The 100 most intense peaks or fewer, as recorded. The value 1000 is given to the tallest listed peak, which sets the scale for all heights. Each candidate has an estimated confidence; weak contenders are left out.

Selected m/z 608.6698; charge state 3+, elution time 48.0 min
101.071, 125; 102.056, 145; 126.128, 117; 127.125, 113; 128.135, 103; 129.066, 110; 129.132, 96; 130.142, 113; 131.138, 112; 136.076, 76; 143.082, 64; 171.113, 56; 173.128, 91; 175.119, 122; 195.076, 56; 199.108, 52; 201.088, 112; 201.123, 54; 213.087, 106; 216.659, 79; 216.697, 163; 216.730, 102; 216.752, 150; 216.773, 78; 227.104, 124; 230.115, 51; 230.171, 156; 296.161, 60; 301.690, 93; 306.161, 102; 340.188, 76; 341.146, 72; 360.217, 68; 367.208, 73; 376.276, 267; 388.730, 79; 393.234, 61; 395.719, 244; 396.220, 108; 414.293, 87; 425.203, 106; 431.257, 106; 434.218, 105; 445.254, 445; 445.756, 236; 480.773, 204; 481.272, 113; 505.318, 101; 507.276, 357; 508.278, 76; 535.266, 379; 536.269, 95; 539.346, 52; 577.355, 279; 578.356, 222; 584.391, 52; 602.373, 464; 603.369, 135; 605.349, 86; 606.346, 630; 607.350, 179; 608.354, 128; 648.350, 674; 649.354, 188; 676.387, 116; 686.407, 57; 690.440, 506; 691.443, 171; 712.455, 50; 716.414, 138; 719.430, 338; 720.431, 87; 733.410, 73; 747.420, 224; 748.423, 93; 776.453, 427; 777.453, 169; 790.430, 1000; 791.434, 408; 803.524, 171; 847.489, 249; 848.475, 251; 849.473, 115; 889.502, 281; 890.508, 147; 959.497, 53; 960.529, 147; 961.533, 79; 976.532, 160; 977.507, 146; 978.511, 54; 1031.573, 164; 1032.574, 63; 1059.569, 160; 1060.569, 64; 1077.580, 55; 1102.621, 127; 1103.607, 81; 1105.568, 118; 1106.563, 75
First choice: [TMT6plex]-YNVLGAETVLTQMR
Estimated probability: 99%
Modifications: a TMT 6/10/11-plex tag on the N-terminus; Monoisotopic mass: 1822.9814 Da; Precursor mass error: +3.4 ppm; Explained intensity: 44%; Bond coverage: 13 of 13; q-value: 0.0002; Taxon: Rattus norvegicus; Observed mass: 1822.988 Da
Fragment ions:
175.119,y1
306.161,y2
434.218,y3
535.266,y4
648.350,y5
747.420,y6
848.475,y7
977.507,y8
1105.568,y10
393.234,b1
507.276,b2
606.346,b3
719.430,b4
776.453,b5
847.489,b6
976.532,b7
1077.580,b8
959.497,b7-17
1059.569,b8-18
101.071,imm. Q
102.056,imm. E
136.076,imm. Y
230.171,cleaved tag
126.128,reporter
127.125,reporter
128.135,reporter
129.132,reporter
130.142,reporter
131.138,reporter
508.278,b2 iso1
536.269,y4 iso1
607.350,b3 iso1
608.354,b3 iso2
649.354,y5 iso1
720.431,b4 iso1
748.423,y6 iso1
777.453,b5 iso1
849.473,y7 iso1
978.511,y8 iso1
1060.569,b8-18 iso1
1106.563,y10 iso1

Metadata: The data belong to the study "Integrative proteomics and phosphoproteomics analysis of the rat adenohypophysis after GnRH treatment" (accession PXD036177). Species sampled: Rattus norvegicus. Experimental condition: material: adenohypophysis; multiplexed conditions: negative control and GnRH (gonadorelin) treated. The protein sample was treated with trypsin for digestion. MS/MS on Q Exactive HF, fragmentation by HCD.